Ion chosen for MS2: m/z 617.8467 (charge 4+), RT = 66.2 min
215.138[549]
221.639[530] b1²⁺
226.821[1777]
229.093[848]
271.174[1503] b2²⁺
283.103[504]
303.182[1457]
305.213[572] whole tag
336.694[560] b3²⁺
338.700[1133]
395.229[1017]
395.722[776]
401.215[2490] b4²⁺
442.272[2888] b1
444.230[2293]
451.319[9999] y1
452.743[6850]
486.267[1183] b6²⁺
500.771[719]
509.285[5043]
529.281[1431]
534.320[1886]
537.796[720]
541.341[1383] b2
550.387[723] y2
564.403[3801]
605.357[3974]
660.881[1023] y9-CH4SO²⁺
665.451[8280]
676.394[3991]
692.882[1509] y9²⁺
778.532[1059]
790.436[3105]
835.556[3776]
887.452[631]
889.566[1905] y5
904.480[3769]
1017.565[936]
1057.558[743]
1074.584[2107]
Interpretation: [TMTpro]-HVMELGIPNM[Oxidation]HPELVK[TMTpro]
Chance of being right: 0.99
Calculated monoisotopic mass: 2467.3577 Da | Precursor error: +0.0 ppm | Bond coverage: 9 of 15 | Precursor neutral mass: 2467.358 Da | Order taken from the database: L5-G6, P8-H11, P12-L14
Likely interfering peptide: [TMTpro]-TQAANNLGITIK[TMTpro], charge 3, m/z 618.04; its peaks: b2 534.320, y2 564.403, b3 605.357, y3 665.451, b4 676.394, y4 778.532, b5 790.436, y5 835.556, b6 904.480, b7 1017.565, b8 1074.584

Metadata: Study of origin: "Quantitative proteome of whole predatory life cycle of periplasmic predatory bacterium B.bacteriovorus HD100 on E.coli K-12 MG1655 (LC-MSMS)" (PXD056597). The sample was taken from Bdellovibrio bacteriovorus HD100. Protease: trypsin. Instrument | Orbitrap Fusion Lumos.